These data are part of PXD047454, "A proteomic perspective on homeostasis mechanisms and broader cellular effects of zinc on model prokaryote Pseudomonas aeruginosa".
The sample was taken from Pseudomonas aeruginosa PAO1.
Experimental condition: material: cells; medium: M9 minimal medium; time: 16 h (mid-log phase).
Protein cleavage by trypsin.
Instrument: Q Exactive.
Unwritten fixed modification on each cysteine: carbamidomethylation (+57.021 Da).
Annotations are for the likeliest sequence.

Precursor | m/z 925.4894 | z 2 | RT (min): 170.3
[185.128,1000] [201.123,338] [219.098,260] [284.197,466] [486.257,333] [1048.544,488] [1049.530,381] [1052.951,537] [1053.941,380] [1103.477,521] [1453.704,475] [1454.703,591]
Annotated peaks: 1048.544: y10; 1453.704: y13; 185.128: b2; 284.197: b3; 201.123: y2-NH3; 1454.703: y13 iso1
Proposed peptide: IAVLNYQMALLESDAAK
Confidence in the match: 90%
Modified residues: none
Molecular formula: C82H136N20O26S
Error: -0.7 ppm
Cleavages seen: 4 of 16
Neutral mass: 1848.964 Da